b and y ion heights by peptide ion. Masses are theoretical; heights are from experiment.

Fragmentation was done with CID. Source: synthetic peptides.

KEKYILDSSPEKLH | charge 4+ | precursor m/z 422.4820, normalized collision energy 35
129.418:54 = b3^3+, 133.090:1 = y3^3+, 156.077:149 = y1, 176.104:5 = y4^3+,
193.624:1 = b3^2+, 199.132:44 = y3^2+, 258.145:37 = b2, 259.162:8 = b6^3+,
269.161:71 = y2, 275.155:7 = b4^2+, 312.179:614 = y5^2+, 331.697:129 = b5^2+,
342.514:112 = y9^3+, 355.526:67 = b9^3+, 355.695:67 = y6^2+, 380.208:64 = y10^3+,
386.240:46 = b3, 388.239:70 = b6^2+, 397.256:148 = y3, 399.211:290 = y7^2+,
430.891:4 = b11^3+, 434.563:39 = y11^3+, 445.753:107 = b7^2+, 456.725:459 = y8^2+,
473.589:11 = b12^3+, 477.261:65 = y12^3+, 489.269:46 = b8^2+, 513.267:999 = y9^2+,
520.275:190 = y13^3+, 526.298:99 = y4, 549.303:19 = b4, 569.809:104 = y10^2+,
581.311:20 = b10^2+, 623.351:280 = y5, 651.340:51 = y11^2+, 662.387:31 = b5,
710.383:35 = y6, 715.388:10 = y12^2+, 766.422:1 = b13^2+, 775.471:9 = b6,
797.415:19 = y7, 890.498:3 = b7, 912.442:7 = y8, 977.530:1 = b8,
1025.526:1 = y9, 1064.562:2 = b9

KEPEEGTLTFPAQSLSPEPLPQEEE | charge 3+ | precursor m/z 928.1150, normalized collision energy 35
277.103:15 = y2, 355.198:47 = b3, 386.180:13 = b7^2+, 406.146:27 = y3,
442.722:30 = b8^2+, 484.240:133 = b4, 493.245:45 = b9^2+, 534.204:33 = y4,
566.780:235 = b10^2+, 613.283:121 = b5, 615.306:54 = b11^2+, 631.257:777 = y5,
650.825:38 = b12^2+, 670.304:30 = b6, 714.854:154 = b13^2+, 744.341:37 = y6,
758.370:80 = b14^2+, 771.352:133 = b7, 814.912:481 = b15^2+, 841.394:507 = y7,
858.428:272 = b16^2+, 884.436:385 = b8, 970.436:41 = y8, 971.476:328 = b18^2+,
985.484:696 = b9, 1067.489:999 = y9, 1076.544:885 = b20^2+, 1132.552:690 = b10,
1154.521:602 = y10, 1189.100:88 = b22^2+, 1229.605:2 = b11, 1253.621:458 = b23^2+,
1267.605:88 = y11, 1300.642:37 = b12, 1318.142:120 = b24^2+, 1354.637:128 = y12,
1428.701:13 = b13, 1482.696:45 = y13, 1515.733:12 = b14, 1553.733:12 = y14,
1628.817:29 = b15, 1650.786:268 = y15, 1715.849:3 = b16, 1797.854:17 = y16,
1898.902:5 = y17

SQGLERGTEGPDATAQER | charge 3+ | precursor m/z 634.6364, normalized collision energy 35
216.098:258 = b2, 252.132:2 = y4^2+, 273.119:132 = b3, 302.656:19 = y5^2+,
304.162:76 = y2, 336.177:7 = b6^2+, 338.175:7 = y6^2+, 386.203:88 = b4,
415.212:43 = b8^2+, 432.220:278 = y3, 444.215:999 = y8^2+, 472.725:815 = y9^2+,
479.733:222 = b9^2+, 503.257:594 = y4, 508.244:280 = b10^2+, 515.246:51 = b5,
537.247:155 = y10^2+, 556.770:74 = b11^2+, 587.770:104 = y11^2+, 604.305:983 = y5,
614.284:441 = b12^2+, 616.281:222 = y12^2+, 649.802:420 = b13^2+, 671.347:95 = b6,
675.342:458 = y6, 694.332:147 = y13^2+, 700.326:314 = b14^2+, 728.369:43 = b7,
735.845:124 = b15^2+, 758.853:873 = y14^2+, 790.369:234 = y7, 799.874:65 = b16^2+,
815.395:377 = y15^2+, 829.416:192 = b8, 864.395:111 = b17^2+, 887.422:427 = y8,
944.443:336 = y9, 958.459:592 = b9, 1015.480:495 = b10, 1073.486:39 = y10,
1112.533:2 = b11, 1174.533:1 = y11, 1227.560:10 = b12, 1231.555:5 = y12,
1298.597:2 = b13, 1399.645:1 = b14

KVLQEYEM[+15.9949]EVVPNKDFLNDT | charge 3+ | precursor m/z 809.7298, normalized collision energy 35
228.171:2 = b2, 235.092:10 = y2, 235.160:10 = b4^2+, 341.255:53 = b3,
349.135:34 = y3, 381.213:19 = b6^2+, 462.219:55 = y4, 469.313:47 = b4,
483.730:54 = y8^2+, 519.252:33 = b8^2+, 532.256:329 = y9^2+, 581.791:81 = y10^2+,
583.774:105 = b9^2+, 598.356:63 = b5, 609.288:61 = y5, 631.325:58 = y11^2+,
633.308:260 = b10^2+, 682.842:999 = b11^2+, 695.846:120 = y12^2+, 724.315:109 = y6,
731.368:128 = b12^2+, 761.419:146 = b6, 769.364:126 = y13^2+, 788.390:259 = b13^2+,
833.885:28 = y14^2+, 852.410:92 = y7, 852.437:92 = b14^2+, 890.462:78 = b7,
909.951:74 = b15^2+, 915.417:69 = y15^2+, 966.453:107 = y8, 979.938:28 = y16^2+,
983.485:532 = b16^2+, 1037.497:46 = b8, 1040.027:980 = b17^2+, 1063.505:550 = y9,
1097.048:627 = b18^2+, 1100.509:71 = y18^2+, 1154.562:180 = b19^2+, 1162.574:108 = y10,
1166.540:52 = b9, 1261.642:59 = y11, 1265.608:101 = b10, 1364.677:216 = b11,
1390.685:4 = y12, 1461.729:5 = b12